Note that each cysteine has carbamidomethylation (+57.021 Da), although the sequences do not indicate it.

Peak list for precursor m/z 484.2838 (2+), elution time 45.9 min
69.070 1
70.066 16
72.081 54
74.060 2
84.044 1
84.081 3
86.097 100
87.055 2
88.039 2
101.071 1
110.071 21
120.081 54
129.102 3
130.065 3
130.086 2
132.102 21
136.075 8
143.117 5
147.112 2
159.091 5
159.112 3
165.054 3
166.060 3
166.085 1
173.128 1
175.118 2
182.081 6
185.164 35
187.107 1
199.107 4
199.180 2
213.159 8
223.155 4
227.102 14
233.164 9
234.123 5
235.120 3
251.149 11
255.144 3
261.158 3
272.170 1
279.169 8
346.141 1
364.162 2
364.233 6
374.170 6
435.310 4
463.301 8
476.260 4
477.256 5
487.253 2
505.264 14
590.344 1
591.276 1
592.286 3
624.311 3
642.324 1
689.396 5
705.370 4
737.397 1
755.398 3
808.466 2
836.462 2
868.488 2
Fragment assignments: 86.097 = Imm-L/I, 72.081 = Imm-V, 120.081 = Imm-F, 185.164 = a2, 132.102 = y1, 110.071 = Imm-H, 70.066 = Imm-P, 505.264 = y4, 227.102 = PE internal, 251.149 = LH internal, 213.159 = b2, 279.169 = y2, 463.301 = b4, 364.233 = ILH internal, 374.170 = PEF internal, 689.396 = b6, 223.155 = LH-CO internal, 199.107 = PE-CO internal, 624.311 = y5-H2O, 235.120 = HP internal, 261.158 = y2-H2O, 487.253 = y4-H2O, 808.466 = a7, 868.488 = y7, 836.462 = b7, 364.162 = HPE internal, 84.044 = Imm-E-H2O, 737.397 = y6-H2O, 642.324 = y5
Putative IDs:
- VILHPEFL, 99%
Modifications: none
Chemical formula: C48H74N10O11
Calculated monoisotopic mass: 966.5539 Da
Mass error: -0.8 ppm
Backbone bonds with an ion: 6 of 7
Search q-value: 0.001
Precursor neutral mass: 966.553 Da
Cleavage: one end was not made by the enzyme

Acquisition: Conditions of this sample: material: liver. For digestion, trypsin was used. The peptide ions were fragmented by HCD.